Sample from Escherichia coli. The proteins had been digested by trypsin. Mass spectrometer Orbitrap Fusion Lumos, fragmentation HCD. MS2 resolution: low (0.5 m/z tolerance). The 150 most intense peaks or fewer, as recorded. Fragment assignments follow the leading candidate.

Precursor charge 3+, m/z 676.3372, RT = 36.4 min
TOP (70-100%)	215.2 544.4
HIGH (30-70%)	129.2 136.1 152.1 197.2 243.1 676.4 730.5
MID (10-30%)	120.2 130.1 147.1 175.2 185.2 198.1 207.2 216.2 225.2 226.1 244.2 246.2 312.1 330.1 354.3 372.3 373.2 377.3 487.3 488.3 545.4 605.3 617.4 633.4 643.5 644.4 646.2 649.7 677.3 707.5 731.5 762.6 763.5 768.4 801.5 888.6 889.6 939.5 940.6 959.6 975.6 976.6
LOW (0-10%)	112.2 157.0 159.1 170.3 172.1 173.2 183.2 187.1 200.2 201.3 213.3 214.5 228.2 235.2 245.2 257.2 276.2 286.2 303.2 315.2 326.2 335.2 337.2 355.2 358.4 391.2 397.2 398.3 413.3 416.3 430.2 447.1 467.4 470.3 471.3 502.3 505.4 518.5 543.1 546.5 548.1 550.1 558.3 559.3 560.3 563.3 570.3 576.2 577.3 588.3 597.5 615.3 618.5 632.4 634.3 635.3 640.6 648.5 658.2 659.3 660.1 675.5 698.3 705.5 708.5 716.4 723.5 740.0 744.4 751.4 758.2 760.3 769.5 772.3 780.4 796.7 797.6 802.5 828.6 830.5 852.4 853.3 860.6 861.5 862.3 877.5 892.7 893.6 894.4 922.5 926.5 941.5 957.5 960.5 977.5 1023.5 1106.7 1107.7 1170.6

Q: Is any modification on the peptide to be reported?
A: No, nothing to report.

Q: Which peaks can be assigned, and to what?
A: 175.2: y1, 303.2: y2, 152.1: y2²⁺, 416.3: y3, 487.3: y4, 544.4: y5, 643.5: y6, 730.5: y7, 801.5: y8, 888.6: y9, 975.6: y10, 235.2: b2, 605.3: b5, 768.4: b6, 939.5: b8, 570.3: b10²⁺, 286.2: y2-NH3, 588.3: b5-NH3, 751.4: b6-NH3, 207.2: a2, 335.2: a3, 470.3: y4-NH3 or b8²⁺, 120.2: imm(F), 136.1: imm(Y), 545.4: y5+i, 644.4: y6+i, 731.5: y7+i, 802.5: y8+i, 889.6: y9+i, 976.6: y10+i

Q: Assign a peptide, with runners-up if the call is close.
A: SFQNQYGNISSASVGAIQR
Confidence: very high, 99%
Also possible: none